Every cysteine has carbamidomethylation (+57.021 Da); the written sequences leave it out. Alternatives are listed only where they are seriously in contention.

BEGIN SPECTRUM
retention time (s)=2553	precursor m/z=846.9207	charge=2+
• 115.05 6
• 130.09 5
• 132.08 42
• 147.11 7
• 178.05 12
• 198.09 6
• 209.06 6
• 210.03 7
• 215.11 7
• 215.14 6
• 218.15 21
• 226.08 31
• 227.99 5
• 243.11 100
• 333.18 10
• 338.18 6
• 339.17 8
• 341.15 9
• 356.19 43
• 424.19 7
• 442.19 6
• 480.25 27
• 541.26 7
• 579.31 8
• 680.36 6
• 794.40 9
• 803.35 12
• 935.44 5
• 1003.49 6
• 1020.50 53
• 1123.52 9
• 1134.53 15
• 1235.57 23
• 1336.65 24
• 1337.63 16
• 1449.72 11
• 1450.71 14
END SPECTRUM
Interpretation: NQLTTNPENTVFDAK via the M+1 peak, 90%
Calculated mass: 1690.8162 Da | Share of listed intensity explained: 73% | Order not fixed by the main ion series: N1-Q2, P7-E8
Ion assignments: 147.11 -> y1, 218.15 -> y2, 333.18 -> y3, 480.25 -> y4, 579.31 -> y5, 680.36 -> y6, 794.40 -> y7, 1020.50 -> y9, 1134.53 -> y10, 1336.65 -> y12, 1449.72 -> y13, 243.11 -> b2, 356.19 -> b3, 130.09 -> y1-NH3, 226.08 -> b2-NH3, 338.18 -> b3-H2O, 339.17 -> b3-NH3, 541.26 -> b5-NH3, 215.11 -> a2, 215.14 -> internal-LT, 341.15 -> internal-NPE, 442.19 -> internal-TNPE, 1450.71 -> y13 isotope

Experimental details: Protease for the digest: trypsin. For these measurements the instrument was Q Exactive and fragmentation was done by HCD.